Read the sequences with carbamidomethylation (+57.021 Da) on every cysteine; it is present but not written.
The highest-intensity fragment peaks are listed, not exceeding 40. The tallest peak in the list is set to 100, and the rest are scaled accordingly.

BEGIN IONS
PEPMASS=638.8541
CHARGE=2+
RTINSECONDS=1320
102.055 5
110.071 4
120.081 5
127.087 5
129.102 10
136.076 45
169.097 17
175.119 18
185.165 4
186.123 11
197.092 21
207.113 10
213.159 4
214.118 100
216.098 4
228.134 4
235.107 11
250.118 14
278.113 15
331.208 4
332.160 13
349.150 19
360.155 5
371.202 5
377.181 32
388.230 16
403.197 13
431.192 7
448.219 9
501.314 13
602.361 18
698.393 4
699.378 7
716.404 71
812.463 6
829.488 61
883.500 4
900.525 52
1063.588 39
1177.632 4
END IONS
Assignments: {"y1": 175.119, "y3": 331.208, "y4": 388.230, "y5": 501.314, "y6": 602.361, "y7": 716.404, "y8": 829.488, "y9": 900.525, "y10": 1063.588, "y11": 1177.632, "b2": 214.118, "b3": 377.181, "b4": 448.219, "y4-NH3": 371.202, "y7-H2O": 698.393, "y7-NH3": 699.378, "y8-NH3": 812.463, "y9-NH3": 883.500, "b2-NH3": 197.092, "b3-NH3": 360.155, "b4-NH3": 431.192, "a2": 186.123, "int(YA-CO)": 207.113, "int(NT)": 216.098, "int(IN)": 228.134, "int(YA)": 235.107, "int(NY-CO)": 250.118, "int(NY)": 278.113, "int(NYA)": 349.150, "imm(Y)": 136.076}
Sequence: VNYAINTLGGVR
Probability correct: 0.99
Modifications: none
Chemical formula: C56H93N17O17
Calculated monoisotopic mass: 1275.6935 Da
Error: +0.1 ppm
Intensity explained: 89%
Backbone bonds with an ion: 10 of 11
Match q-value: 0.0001
Taxon: Coprothermobacter proteolyticus
Precursor neutral mass: 1275.694 Da

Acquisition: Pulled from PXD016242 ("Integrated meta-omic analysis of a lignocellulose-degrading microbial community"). Sample details: organism: SEM1b microbial consortium (Ruminiclostridium thermocellum, Coprothermobacter proteolyticus, Methanothermobacter thermautotrophicus and others); material: cells from culture; medium: spruce cellulose medium; time: 13 h. Digestion: trypsin. Data were collected with HCD fragmentation on Q Exactive.